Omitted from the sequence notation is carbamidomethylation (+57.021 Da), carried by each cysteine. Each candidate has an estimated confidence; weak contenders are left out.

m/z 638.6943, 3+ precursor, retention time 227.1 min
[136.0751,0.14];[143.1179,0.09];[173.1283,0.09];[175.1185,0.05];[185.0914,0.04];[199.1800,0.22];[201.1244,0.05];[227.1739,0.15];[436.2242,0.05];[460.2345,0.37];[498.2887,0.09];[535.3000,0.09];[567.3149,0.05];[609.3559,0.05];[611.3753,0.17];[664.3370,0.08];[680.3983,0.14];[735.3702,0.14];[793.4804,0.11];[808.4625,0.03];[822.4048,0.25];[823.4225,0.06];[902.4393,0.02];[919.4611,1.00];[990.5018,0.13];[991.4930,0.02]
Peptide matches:
#1 ILLEAALSIAPSAEVFNR: 0.99
Calculated mass: 1913.0622 Da
Share of listed intensity explained: 82%
Observed mass: 1913.061 Da
Residues whose order the peaks leave open: L3-A6, L7-I9, F16-N17
Assigned peaks:
[136.0751,0.14] unassigned;[143.1179,0.09] unassigned;[173.1283,0.09] int LS-28;[175.1185,0.05] y1;[185.0914,0.04] int PS;[199.1800,0.22] a2;[201.1244,0.05] int LS;[227.1739,0.15] b2;[436.2242,0.05] y3;[460.2345,0.37] y8(2+);[498.2887,0.09] unassigned;[535.3000,0.09] y4;[567.3149,0.05] unassigned;[609.3559,0.05] unassigned;[611.3753,0.17] b6;[664.3370,0.08] y5;[680.3983,0.14] unassigned;[735.3702,0.14] y6;[793.4804,0.11] b8-18;[808.4625,0.03] unassigned;[822.4048,0.25] y7;[823.4225,0.06] unassigned;[902.4393,0.02] y8-17;[919.4611,1.00] y8;[990.5018,0.13] y9;[991.4930,0.02] unassigned

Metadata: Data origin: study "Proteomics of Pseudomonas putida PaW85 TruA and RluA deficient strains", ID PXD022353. Derived from Pseudomonas putida KT2440. Conditions of this sample: strain: PaW85 (KT2440 isogenic); material: whole cells; genotype: wild type; medium: M9 glucose + casamino acids; time: mid-log phase. Digestion enzyme: trypsin. Which instrument? LTQ Orbitrap XL.